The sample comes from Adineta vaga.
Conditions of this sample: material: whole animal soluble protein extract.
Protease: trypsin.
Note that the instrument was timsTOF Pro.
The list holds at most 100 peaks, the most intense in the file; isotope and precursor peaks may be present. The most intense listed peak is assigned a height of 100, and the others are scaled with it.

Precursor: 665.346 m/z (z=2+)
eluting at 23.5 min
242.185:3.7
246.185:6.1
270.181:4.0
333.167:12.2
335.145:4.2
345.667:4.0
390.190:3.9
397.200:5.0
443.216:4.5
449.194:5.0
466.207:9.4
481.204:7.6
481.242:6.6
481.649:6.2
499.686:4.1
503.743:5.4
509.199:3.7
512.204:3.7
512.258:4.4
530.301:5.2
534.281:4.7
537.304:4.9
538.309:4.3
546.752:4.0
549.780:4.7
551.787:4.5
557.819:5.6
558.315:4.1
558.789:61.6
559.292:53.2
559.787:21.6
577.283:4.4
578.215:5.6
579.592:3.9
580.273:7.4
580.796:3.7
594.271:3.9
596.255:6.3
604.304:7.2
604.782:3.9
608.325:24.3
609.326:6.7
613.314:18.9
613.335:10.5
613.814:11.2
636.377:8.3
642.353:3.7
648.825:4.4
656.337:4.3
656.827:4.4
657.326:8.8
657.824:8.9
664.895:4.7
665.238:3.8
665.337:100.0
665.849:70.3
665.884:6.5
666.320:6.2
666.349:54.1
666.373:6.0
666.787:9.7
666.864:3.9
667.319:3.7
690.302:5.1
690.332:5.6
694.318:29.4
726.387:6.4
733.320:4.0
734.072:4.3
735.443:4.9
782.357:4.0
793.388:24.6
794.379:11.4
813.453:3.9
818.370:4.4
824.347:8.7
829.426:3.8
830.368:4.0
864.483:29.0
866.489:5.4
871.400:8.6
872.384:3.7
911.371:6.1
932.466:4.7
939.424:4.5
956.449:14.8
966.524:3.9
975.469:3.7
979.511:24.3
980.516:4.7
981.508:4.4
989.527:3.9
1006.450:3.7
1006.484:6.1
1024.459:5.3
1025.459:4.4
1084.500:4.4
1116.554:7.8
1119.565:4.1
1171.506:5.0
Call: NVHDEVVYQVK (99%)
Chemical formula: C59H92N16O19; Theoretical neutral mass: 1328.6725 Da; Intensity explained: 36%; Cleavages seen: 9 of 10; Protein match: beta-mannosidase (XAT740_LOCUS9452, A0A814BJG8); Position in protein: 1292-1302; Observed mass: 1328.677 Da
Annotation:
246.185: y2+
333.167: b3-H2O+
397.200: b7++
443.216: DEVV internal
466.207: b4+
481.204: VHDE internal
537.304: y4+
549.780: y9-H2O++
558.789: y9++
559.292: y9++ isotope
578.215: b5-NH3+
608.325: y10++
636.377: y5+
656.337: precursor-H2O++
656.827: precursor-NH3++
666.320: a6+
694.318: b6+
735.443: y6+
793.388: b7+
864.483: y7+
939.424: b8-NH3+
956.449: b8+
979.511: y8+
980.516: y8+ isotope
1084.500: b9+